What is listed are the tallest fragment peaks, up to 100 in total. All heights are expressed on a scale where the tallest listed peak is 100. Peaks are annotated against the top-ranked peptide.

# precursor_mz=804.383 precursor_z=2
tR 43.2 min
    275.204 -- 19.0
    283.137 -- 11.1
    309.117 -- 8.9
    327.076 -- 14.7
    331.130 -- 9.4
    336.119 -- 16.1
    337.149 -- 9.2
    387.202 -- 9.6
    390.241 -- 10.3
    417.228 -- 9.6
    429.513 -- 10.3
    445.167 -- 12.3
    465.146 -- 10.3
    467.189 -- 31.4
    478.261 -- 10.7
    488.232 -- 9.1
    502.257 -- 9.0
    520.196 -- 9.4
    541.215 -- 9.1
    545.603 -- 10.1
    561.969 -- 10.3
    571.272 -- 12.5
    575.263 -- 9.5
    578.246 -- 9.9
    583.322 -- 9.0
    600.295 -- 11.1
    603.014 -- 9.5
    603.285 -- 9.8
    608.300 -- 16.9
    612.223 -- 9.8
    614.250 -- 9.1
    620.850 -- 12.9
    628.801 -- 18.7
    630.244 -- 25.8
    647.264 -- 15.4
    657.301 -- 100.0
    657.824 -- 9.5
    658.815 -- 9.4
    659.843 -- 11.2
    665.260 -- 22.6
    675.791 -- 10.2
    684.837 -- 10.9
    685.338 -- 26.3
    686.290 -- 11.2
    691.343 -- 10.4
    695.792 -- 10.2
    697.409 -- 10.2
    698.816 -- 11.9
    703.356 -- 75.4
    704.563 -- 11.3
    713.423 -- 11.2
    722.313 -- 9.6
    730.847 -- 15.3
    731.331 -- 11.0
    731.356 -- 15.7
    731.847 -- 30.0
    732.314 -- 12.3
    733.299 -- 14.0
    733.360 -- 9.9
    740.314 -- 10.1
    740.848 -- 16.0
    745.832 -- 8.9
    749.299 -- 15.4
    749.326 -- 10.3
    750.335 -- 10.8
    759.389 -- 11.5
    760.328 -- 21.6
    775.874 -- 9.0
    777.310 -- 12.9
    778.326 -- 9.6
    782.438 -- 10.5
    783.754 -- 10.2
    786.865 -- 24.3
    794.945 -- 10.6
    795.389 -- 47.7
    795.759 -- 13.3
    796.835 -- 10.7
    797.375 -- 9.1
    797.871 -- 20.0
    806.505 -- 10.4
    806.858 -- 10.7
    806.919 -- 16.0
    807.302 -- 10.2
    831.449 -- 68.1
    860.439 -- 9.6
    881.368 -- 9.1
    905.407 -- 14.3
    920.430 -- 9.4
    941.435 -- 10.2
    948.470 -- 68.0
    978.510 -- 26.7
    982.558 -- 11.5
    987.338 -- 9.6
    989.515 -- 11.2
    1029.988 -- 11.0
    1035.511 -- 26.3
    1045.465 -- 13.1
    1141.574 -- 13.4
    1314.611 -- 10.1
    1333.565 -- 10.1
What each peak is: 275.204 y2; 467.189 b4; 502.257 int FKPE; 628.801 y10^2; 630.244 b5; 657.301 y11^2; 685.338 y6-H2O; 703.356 y6; 722.313 b12-H2O^2; 730.847 y12^2; 731.331 b12^2; 777.310 b6; 795.389 parent-H2O^2; 831.449 y7; 905.407 b7; 978.510 y8; 1141.574 y9; 1333.565 b11
Suggested sequence: FFGDYFKPESDKK
Conf.: 99%
Molecular formula: C77H106N16O22; Theoretical neutral mass: 1606.7668 Da; Bonds covered: 9 of 12; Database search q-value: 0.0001; Order not fixed by the main ion series: P8-D11

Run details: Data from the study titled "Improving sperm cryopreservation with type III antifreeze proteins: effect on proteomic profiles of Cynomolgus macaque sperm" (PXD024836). enzyme=trypsin. Spectrometer: timsTOF Pro.